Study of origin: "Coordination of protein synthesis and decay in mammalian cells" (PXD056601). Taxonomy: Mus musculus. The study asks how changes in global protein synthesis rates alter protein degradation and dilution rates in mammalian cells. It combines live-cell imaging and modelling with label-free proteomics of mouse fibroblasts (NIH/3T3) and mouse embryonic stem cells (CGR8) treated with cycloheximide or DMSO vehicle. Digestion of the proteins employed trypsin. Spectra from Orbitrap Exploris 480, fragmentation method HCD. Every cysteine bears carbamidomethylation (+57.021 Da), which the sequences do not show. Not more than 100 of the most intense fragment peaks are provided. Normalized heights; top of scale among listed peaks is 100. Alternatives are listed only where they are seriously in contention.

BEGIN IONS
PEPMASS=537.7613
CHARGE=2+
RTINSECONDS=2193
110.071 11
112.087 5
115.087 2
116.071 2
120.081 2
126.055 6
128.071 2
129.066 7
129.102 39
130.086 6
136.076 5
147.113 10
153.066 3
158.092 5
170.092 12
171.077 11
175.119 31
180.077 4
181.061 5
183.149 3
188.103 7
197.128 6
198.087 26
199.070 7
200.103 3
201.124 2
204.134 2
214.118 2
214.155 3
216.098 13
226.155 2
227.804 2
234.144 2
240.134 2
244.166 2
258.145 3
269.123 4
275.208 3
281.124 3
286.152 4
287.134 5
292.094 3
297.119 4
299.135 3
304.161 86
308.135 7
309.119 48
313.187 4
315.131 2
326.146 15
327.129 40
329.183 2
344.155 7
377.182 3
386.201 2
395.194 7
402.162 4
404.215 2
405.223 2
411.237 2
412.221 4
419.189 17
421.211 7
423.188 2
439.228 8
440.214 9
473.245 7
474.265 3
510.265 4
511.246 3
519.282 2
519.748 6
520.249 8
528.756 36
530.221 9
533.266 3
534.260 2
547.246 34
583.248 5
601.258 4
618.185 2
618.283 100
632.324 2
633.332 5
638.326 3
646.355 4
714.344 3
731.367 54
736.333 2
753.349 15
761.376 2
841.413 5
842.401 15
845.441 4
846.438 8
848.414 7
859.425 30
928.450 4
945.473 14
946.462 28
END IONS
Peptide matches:
- QSQLAQDER (confidence 99%)
Modified residues: none; Elemental formula: C42H71N15O18; Share of listed intensity explained: 66%; Backbone bonds with an ion: 8 of 8; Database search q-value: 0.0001; Observed mass: 1073.508 Da; Order not shown by the fragments: none
Ions assigned: 112.09 = immonium R-NH3, 158.09 = y1-NH3, 175.12 = y1, 188.10 = a2, 198.09 = b2-H2O, 199.07 = b2-NH3, 200.10 = internal-AQ, 216.10 = b2, 286.15 = y2-H2O, 287.13 = y2-NH3, 304.16 = y2, 313.19 = internal-QLA, 315.13 = internal-AQD, 326.15 = b3-H2O, 327.13 = b3-NH3, 329.18 = internal-SQL, 344.16 = b3, 402.16 = y3-NH3, 419.19 = y3, 421.21 = y7-H2O++, 439.23 = b4-H2O, 440.21 = b4-NH3, 510.27 = b5-H2O, 511.25 = b5-NH3, 528.76 = precursor-H2O++, 530.22 = y4-NH3, 547.25 = y4, 601.26 = y5-NH3, 618.28 = y5, 638.33 = b6-H2O, 714.34 = y6-NH3, 731.37 = y6, 753.35 = b7-H2O, 841.41 = y7-H2O, 842.40 = y7-NH3, 859.43 = y7, 928.45 = y8-H2O, 946.46 = y8